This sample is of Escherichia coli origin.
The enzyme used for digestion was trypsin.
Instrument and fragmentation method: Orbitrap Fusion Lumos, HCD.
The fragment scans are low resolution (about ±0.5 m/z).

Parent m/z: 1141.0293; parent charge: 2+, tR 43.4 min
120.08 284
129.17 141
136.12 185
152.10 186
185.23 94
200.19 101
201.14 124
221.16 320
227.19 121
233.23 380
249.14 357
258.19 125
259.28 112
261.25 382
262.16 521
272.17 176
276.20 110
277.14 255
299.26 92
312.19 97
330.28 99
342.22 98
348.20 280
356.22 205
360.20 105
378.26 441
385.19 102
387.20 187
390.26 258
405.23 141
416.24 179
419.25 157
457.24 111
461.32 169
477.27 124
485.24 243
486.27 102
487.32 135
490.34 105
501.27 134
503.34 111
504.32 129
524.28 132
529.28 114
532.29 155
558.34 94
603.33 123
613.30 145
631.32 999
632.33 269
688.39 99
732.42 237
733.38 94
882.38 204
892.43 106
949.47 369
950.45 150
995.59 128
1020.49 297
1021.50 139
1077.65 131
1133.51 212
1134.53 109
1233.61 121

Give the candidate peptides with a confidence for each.
LFEAAAQC[Carbamidomethyl]SGILAGC[Carbamidomethyl]TPEEEK (firm)

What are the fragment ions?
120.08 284 F immonium
129.17 141 y1-H2O
136.12 185 ?
152.10 186 ?
185.23 94 ?
200.19 101 ?
201.14 124 ?
221.16 320 ?
227.19 121 ?
233.23 380 a2
249.14 357 ?
258.19 125 y2-H2O
259.28 112 ?
261.25 382 b2
262.16 521 ?
272.17 176 ?
276.20 110 y2
277.14 255 ?
299.26 92 ?
312.19 97 ?
330.28 99 ?
342.22 98 ?
348.20 280 ?
356.22 205 ?
360.20 105 ?
378.26 441 ?
385.19 102 ?
387.20 187 y3-H2O
390.26 258 b3
405.23 141 y3
416.24 179 ?
419.25 157 ?
457.24 111 ?
461.32 169 b4
477.27 124 ?
485.24 243 ?
486.27 102 ?
487.32 135 ?
490.34 105 ?
501.27 134 ?
503.34 111 ?
504.32 129 a5
524.28 132 ?
529.28 114 ?
532.29 155 b5
558.34 94 ?
603.33 123 b6
613.30 145 y5-H2O
631.32 999 y5
632.33 269 y5 13C
688.39 99 ?
732.42 237 y6
733.38 94 y6 13C
882.38 204 ?
892.43 106 y7
949.47 369 y8
950.45 150 y8 13C
995.59 128 ?
1020.49 297 y9
1021.50 139 y9 13C
1077.65 131 ?
1133.51 212 y10
1134.53 109 y10 13C
1233.61 121 ?

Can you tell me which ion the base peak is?
m/z 631.32 is assigned as y5, that is, the last 5 residues (PEEEK), charge 1+.

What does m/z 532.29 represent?
mz=532.29; ion=b5; description=the first 5 residues (LFEAA), charge 1+

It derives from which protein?
Octaprenyl diphosphate synthase (ispB, P0AD57), residues 174 to 194.